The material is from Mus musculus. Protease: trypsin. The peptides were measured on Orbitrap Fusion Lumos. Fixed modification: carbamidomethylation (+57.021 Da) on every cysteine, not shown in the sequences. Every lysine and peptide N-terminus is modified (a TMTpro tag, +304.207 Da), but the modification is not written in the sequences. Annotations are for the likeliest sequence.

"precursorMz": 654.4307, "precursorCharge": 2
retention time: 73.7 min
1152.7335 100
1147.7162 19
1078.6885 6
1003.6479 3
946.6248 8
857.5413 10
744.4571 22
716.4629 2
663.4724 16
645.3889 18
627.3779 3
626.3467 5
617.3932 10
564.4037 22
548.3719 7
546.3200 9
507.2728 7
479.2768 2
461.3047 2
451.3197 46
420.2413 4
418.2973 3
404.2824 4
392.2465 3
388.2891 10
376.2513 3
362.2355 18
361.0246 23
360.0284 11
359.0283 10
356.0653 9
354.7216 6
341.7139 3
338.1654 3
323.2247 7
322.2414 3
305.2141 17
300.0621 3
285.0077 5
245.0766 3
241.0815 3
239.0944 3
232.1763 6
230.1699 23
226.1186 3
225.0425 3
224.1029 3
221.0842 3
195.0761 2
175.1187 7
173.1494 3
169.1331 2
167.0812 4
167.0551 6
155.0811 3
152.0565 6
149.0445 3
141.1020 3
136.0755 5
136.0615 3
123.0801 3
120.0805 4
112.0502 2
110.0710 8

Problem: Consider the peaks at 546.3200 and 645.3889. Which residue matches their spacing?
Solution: A gap of 99.0689 fits valine (V), residue mass 99.0684.

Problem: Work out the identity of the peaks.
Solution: 451.32 y(1) +K, 564.40 y(2) +L, 663.47 y(3) +V, 946.62 y(6) +PSV, 362.24 b(1) +G, 546.32 b(3) +PS, 645.39 b(4) +V, 744.46 b(5) +V, 857.54 b(6) +L, 627.38 b(4)-H2O, 617.39 a(4), 716.46 a(5), 305.21 tag ion

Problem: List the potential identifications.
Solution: GPSVVLK
Est. probability: 98%

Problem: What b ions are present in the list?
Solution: b1, b3, b4, b5 and b6.